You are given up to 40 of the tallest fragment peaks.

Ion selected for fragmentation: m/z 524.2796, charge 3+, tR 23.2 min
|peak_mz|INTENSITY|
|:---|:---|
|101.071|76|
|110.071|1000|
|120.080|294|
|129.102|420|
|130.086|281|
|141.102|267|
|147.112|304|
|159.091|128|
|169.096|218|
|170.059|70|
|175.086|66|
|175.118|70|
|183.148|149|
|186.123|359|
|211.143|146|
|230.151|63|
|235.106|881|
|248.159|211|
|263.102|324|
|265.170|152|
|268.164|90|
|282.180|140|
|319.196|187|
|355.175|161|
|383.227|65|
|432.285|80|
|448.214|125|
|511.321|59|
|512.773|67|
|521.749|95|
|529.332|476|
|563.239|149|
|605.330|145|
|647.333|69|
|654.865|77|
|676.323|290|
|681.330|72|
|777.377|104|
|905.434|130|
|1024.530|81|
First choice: DFVK(cam)TEQHPLATK (0.90)
PTMs: carbamidomethylation on K4
Chemical formula: C70H111N19O22
Calculated mass: 1569.8151 Da
Precursor error: +1.2 ppm
Intensity explained: 74%
Backbone bonds with an ion: 10 of 12
Neutral mass: 1569.817 Da
Order taken from the database: D1-F2, T5-E6
Peak identities: 110.071 immonium H | 235.106 a2 | 529.332 y5 | 129.102 y1-H2O | 263.102 b2 | 147.112 y1 | 120.080 immonium F | 130.086 y1-NH3 | 248.159 y2 | 319.196 y3 | 265.170 y5 2+ | 183.148 internal PL-CO | 211.143 internal PL | 605.330 y10 2+ | 282.180 internal PLA | 905.434 b7 | 777.377 b6 | 521.749 b8 2+ | 1024.530 y9 | 432.285 y4 | 654.865 y11 2+ | 101.071 immonium Q | 512.773 y9 2+ | 383.227 internal PLAT | 230.151 y2-H2O | 511.321 y5-H2O

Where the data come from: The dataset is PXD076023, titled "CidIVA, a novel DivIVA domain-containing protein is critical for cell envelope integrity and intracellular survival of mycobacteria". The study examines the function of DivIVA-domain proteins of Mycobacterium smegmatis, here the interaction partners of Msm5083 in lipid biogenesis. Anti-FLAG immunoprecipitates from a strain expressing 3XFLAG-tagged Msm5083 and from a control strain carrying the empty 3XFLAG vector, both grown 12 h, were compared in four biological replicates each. Recorded for this sample: organism: Mycobacterium smegmatis; material: cell lysate immunoprecipitate; treatment: anti-FLAG pull-down; time: 12 h growth. Protein digestion was performed with trypsin. Acquisition: HCD on orbitrap.